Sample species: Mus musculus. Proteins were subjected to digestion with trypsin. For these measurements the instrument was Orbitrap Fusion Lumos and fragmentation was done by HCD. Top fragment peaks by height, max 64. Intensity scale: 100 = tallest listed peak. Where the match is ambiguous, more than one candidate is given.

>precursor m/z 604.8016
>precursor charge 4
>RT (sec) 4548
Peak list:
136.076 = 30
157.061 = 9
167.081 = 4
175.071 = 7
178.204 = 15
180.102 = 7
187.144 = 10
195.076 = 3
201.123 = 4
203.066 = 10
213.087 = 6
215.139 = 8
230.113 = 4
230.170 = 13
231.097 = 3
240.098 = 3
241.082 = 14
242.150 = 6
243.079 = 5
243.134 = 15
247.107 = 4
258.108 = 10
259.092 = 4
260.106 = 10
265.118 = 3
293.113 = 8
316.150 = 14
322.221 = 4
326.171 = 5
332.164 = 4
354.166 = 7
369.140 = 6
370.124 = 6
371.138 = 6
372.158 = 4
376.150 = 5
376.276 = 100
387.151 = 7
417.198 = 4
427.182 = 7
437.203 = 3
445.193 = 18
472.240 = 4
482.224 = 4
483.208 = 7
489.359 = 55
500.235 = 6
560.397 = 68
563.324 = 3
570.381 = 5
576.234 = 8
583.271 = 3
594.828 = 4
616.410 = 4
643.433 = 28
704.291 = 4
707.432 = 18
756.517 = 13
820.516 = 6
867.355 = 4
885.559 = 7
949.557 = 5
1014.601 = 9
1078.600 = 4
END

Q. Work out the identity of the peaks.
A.
y1 +K[TMT6plex] 376.28
y2 +L 489.36
y3 +A 560.40
y4 +M[Oxidation] 707.43
y5 +L 820.52
y6 +E 949.56
y7 +E 1078.60
b2 +SD 203.07
b3 +L 316.15
b4 +E 445.19
b5 +M 576.23
b6 +Q 704.29
b7 +Y 867.36
y4-CH4SO 643.43
y5-CH4SO 756.52
y6-CH4SO 885.56
y7-CH4SO 1014.60
y8-H2O(2+) 594.83
b4-H2O 427.18
a2 175.07
a4 417.20
int TL-CO 187.14
int ET-H2O 213.09
int TL 215.14
int QE-CO 230.11
int ET 231.10
int QE-H2O 240.10
int EE-H2O 241.08
int LQ 242.15
int LE 243.13
int QE 258.11
int EE 259.09
int MQ 260.11
int YE-CO 265.12
int YE 293.11
int LM[Oxidation]A 332.16
int QEE-H2O 369.14
int QEE 387.15
int ETLQ 472.24
int LQEE 500.24
imm. Y 136.08
intact tag 230.17

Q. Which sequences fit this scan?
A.
  SDLEMQYETLQEELM[Oxidation]ALK[TMT6plex] | confident, 99%

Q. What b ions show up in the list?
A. b2, b3, b4, b5, b6 and b7.

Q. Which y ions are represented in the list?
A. y1, y2, y3, y4, y5, y6 and y7.

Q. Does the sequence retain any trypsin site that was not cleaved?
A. Missed sites: 0.

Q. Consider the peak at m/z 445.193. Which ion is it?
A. It is b4 at m/z 445.193: the first 4 residues (SDLE), charge 1+.